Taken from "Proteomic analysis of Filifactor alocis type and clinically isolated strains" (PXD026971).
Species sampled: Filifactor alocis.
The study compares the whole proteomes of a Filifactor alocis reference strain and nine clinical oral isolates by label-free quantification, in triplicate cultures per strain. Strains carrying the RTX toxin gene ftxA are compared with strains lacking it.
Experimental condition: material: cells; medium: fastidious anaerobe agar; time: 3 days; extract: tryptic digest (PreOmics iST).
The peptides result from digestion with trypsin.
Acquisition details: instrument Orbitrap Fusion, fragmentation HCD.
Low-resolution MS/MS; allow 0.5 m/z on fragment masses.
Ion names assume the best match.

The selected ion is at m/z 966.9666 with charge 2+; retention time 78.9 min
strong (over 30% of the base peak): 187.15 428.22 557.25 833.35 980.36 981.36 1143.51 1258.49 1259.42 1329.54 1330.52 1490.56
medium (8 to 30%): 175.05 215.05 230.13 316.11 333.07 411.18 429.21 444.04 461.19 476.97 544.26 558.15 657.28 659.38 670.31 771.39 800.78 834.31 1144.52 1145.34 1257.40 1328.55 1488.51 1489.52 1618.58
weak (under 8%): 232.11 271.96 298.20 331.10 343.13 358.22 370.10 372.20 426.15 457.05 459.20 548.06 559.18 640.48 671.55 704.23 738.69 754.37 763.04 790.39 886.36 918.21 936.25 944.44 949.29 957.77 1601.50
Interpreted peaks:
y1 +R	175.05
y3 +GV	331.10
y4 +P	428.22
y5 +E	557.25
y6 +I	670.31
y7 +Y	833.35
y8 +F	980.36
y9 +Y	1143.51
y10 +N(deam)	1258.49
y11 +A	1329.54
y12 +C(cam)	1489.52
b2 +TL	215.05
b3 +T	316.11
b4 +Q	444.04
b7 +C(cam)AN(deam)	790.39
y4-NH3	411.18
b3-H2O	298.20
b4-H2O	426.15
b6-H2O	657.28
b8-NH3	936.25
b12-NH3	1488.51
a2	187.15
prec-H2O^2+	957.77
y4 M+1	429.21
y5 M+1	558.15
y7 M+1	834.31
y8 M+1	981.36
y9 M+1	1144.52
y10 M+1	1259.42
y11 M+1	1330.52
Assignment: TLTQC(cam)AN(deam)YFYIEPGVR - high
Mods: carbamidomethylation on C5 and deamidation on N7 | Monoisotopic mass: 1931.9087 Da | Mass error: +5.1 ppm | Matched intensity: 72% | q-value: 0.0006 | Protein match: Acetylornithine aminotransferase (argD, D6GTY0) | Order taken from the database: T1-L2, G14-V15